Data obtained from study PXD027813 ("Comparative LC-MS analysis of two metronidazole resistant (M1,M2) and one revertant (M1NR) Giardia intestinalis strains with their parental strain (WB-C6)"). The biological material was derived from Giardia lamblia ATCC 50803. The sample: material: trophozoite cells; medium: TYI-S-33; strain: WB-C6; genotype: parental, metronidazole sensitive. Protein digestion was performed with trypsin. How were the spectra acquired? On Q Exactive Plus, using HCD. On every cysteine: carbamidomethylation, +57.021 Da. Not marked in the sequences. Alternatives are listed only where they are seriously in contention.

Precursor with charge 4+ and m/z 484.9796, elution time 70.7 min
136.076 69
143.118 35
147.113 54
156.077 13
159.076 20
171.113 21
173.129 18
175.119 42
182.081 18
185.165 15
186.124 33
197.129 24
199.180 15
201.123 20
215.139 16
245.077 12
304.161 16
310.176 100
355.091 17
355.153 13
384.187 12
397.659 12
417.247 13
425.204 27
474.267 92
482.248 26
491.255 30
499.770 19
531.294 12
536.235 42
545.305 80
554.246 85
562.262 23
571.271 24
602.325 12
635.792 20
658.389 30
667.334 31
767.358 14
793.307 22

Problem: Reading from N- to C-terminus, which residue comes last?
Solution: That is lysine (K).

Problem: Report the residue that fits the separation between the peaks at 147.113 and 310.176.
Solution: The interval measures 163.063 and matches tyrosine (Y), residue mass 163.063.

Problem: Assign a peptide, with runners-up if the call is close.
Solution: GKSELDHLTCELEDYK
Match confidence: 99%
Not ruled out: none

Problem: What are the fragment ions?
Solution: [(147.113, "y1+"), (310.176, "y2+"), (425.204, "y3+"), (554.246, "y4+"), (667.334, "y5+"), (186.124, "b2+"), (767.358, "b7+"), (384.187, "b7++"), (491.255, "b9++"), (571.271, "b10++"), (635.792, "b11++"), (536.235, "y4-H2O+"), (482.248, "b9-H2O++"), (562.262, "b10-H2O++"), (197.129, "LT-H2O internal"), (215.139, "LT internal"), (245.077, "ED internal"), (136.076, "imm. Y")]

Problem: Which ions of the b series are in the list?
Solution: b2, b7, b9, b10 and b11.

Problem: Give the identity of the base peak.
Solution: For m/z 310.176, the assignment is y2+: the last 2 residues (YK), charge 1+.

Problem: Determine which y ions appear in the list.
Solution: y1, y2, y3, y4 and y5.

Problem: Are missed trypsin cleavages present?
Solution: Missed after K2; count 1.